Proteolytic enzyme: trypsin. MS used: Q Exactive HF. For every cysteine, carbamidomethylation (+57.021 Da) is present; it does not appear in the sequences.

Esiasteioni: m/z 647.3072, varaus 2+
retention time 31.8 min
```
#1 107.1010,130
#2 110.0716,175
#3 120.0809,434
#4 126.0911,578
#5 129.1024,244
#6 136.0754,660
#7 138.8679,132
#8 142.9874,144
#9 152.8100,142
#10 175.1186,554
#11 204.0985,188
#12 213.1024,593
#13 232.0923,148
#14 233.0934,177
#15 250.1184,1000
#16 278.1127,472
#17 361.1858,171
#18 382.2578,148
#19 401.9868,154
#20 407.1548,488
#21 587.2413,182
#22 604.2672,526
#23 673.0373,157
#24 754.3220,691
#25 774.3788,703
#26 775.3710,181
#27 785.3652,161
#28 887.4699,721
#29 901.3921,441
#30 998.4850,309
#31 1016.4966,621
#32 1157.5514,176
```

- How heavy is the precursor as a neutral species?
  1292.600 Da, from (m/z − 1.00728) × 2.

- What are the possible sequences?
  NYEIK[Acetyl]NEADR - 99%

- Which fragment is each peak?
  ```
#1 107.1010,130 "?"
#2 110.0716,175 "?"
#3 120.0809,434 "?"
#4 126.0911,578 "immonium K(ac)-NH3"
#5 129.1024,244 "?"
#6 136.0754,660 "immonium Y"
#7 138.8679,132 "?"
#8 142.9874,144 "?"
#9 152.8100,142 "?"
#10 175.1186,554 "y1+"
#11 204.0985,188 "?"
#12 213.1024,593 "?"
#13 232.0923,148 "?"
#14 233.0934,177 "?"
#15 250.1184,1000 "a2+"
#16 278.1127,472 "b2+"
#17 361.1858,171 "y3+"
#18 382.2578,148 "?"
#19 401.9868,154 "?"
#20 407.1548,488 "b3+"
#21 587.2413,182 "y5-NH3+"
#22 604.2672,526 "y5+"
#23 673.0373,157 "?"
#24 754.3220,691 "?"
#25 774.3788,703 "y6+"
#26 775.3710,181 "?"
#27 785.3652,161 "?"
#28 887.4699,721 "?"
#29 901.3921,441 "?"
#30 998.4850,309 "y8-H2O+"
#31 1016.4966,621 "y8+"
#32 1157.5514,176 "?"
```